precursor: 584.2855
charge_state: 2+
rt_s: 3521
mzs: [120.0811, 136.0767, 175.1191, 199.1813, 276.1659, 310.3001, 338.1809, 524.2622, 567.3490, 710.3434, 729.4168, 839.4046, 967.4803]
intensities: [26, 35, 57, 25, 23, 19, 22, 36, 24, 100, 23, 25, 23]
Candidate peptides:
1) EAGSIWWYR - 0.99
Elemental formula: C56H74N14O14; Share of listed intensity explained: 62%; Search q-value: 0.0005; Neutral mass: 1166.556 Da
Labelled peaks:
136.08: imm. Y
175.12: y_1
338.18: y_2
524.26: y_3
710.34: y_4
967.48: y_7

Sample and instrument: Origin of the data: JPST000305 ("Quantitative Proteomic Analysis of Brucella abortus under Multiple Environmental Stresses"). Sample origin: Brucella abortus. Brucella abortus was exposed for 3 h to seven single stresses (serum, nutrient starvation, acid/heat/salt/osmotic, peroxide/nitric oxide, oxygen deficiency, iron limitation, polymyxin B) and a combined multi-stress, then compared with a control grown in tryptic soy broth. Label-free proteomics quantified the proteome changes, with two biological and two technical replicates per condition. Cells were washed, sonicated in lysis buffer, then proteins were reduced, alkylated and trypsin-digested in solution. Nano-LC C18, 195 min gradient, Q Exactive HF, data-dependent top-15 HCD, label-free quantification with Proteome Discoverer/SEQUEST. Sample conditions: strain: 104-M; material: cells. Digestion protease: trypsin.